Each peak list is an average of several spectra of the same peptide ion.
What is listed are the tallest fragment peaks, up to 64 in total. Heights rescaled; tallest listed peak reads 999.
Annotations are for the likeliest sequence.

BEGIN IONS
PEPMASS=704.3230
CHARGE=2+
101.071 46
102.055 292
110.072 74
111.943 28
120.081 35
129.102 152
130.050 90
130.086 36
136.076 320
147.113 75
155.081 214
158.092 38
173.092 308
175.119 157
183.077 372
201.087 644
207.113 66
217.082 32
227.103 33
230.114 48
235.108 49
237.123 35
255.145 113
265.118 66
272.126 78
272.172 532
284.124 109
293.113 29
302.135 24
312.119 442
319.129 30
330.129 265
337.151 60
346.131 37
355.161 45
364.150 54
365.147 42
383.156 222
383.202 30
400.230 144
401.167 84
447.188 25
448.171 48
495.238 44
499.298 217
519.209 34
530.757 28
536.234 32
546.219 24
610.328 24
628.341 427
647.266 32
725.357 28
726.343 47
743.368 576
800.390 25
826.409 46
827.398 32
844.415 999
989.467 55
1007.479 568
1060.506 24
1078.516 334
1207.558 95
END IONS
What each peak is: y1 +R at 175.119; y2 +P at 272.172; y3 +Q at 400.230; y4 +V at 499.298; y5 +E at 628.341; y6 +N(deam) at 743.368; y7 +T at 844.415; y8 +Y at 1007.479; y9 +A at 1078.516; y10 +E at 1207.558; b2 +EA at 201.087; b3 +E at 330.129; b4 +A at 401.167; y1-NH3 at 158.092; y2-NH3 at 255.145; y3-NH3 at 383.202; y5-H2O at 610.328; y6-H2O at 725.357; y6-NH3 at 726.343; y7-H2O at 826.409; y8-H2O at 989.467; y8-H2O²⁺ at 495.238; y9-H2O at 1060.506; y9-H2O²⁺ at 530.757; b2-H2O at 183.077; b3-H2O at 312.119; b4-H2O at 383.156; b5-H2O at 546.219; b6-H2O at 647.266; a1 at 102.055; a2 at 173.092; a3 at 302.135; AY-CO internal at 207.113; TN(deam) internal at 217.082; AY internal at 235.108; YT-CO internal at 237.123; YT internal at 265.118; AEA internal at 272.126; EAY internal at 364.150; Q immonium at 101.071; Y immonium at 136.076; y7-H2O isotope at 827.398
Call: EAEAYTN(deam)EVQPR (very high)
Intensity explained: 86%
Residues whose order the peaks leave open: E1-A2

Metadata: This one is from Escherichia coli. The method of fragmentation was HCD.